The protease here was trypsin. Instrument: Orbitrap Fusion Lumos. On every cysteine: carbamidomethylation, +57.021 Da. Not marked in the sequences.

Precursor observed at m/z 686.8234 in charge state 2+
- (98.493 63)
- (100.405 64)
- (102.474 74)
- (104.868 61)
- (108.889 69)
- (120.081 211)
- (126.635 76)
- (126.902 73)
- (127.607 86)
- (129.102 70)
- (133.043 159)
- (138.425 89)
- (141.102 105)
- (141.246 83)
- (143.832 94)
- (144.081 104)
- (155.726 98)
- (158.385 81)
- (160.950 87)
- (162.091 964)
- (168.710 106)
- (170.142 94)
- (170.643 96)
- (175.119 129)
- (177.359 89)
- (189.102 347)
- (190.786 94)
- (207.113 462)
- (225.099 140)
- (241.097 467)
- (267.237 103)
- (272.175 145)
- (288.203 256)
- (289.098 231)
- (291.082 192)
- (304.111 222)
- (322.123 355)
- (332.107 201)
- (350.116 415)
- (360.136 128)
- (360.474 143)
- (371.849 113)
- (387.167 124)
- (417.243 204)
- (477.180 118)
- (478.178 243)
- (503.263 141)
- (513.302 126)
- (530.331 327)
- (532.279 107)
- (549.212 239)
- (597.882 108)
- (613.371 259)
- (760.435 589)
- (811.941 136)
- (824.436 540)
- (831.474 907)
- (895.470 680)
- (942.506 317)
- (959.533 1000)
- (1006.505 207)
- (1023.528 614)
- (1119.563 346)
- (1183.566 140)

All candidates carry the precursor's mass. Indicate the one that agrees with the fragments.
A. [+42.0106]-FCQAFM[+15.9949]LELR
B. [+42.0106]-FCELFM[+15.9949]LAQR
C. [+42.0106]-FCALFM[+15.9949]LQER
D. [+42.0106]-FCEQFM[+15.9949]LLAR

A, sequence [+42.0106]-FCQAFM[+15.9949]LELR. How many b and y ions match? 11 for A, 4 for B, 4 for C and 4 for D.

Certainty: 0.90
Fragment matches:
y8-CH4SO 959.533
a1 162.091
y7-CH4SO 831.474
y7 895.470
y8 1023.528
y6-CH4SO 760.435
y6 824.436
b2 350.116
a2 322.123
y9-CH4SO 1119.563
y4 530.331
y2 288.203
b3 478.178
b4 549.212
int CQ 289.098
immonium F 120.081
y8-NH3 1006.505
y3 417.243
b2-H2O 332.107
immonium C(cam) 133.043
y8-H2O++ 503.263
y9 1183.566
y1 175.119
int CQA 360.136
y4-NH3 513.302